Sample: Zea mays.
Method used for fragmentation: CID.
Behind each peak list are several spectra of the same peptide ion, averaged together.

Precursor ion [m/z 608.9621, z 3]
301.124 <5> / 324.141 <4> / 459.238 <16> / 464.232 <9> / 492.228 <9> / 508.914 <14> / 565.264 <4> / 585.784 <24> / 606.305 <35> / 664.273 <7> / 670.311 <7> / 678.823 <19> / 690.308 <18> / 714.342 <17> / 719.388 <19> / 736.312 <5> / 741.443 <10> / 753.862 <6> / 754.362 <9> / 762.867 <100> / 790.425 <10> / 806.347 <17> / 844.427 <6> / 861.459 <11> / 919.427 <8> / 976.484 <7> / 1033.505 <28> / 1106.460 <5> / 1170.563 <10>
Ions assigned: [(459.24, "y3"), (606.31, "y4"), (719.39, "y5"), (790.43, "y6"), (861.46, "y7"), (976.48, "y8"), (1033.51, "y9"), (1170.56, "y10"), (585.78, "y10^2"), (678.82, "y11^2"), (714.34, "y12^2"), (762.87, "y13^2"), (508.91, "y13^3"), (301.12, "b3"), (1106.46, "b11"), (844.43, "y7-17"), (670.31, "y11-17^2"), (753.86, "y13-18^2"), (324.14, "int(WH)"), (492.23, "int(PAWH)"), (664.27, "int(PAWHGD)"), (754.36, "y13-18^2+i")]
Assignment: GGWPAWHGDAALFFHR
Chance of being right: 99%
Mods: none; Backbone bonds with an ion: 11 of 15; Residues the ladder does not order: G1-W3, F14-R16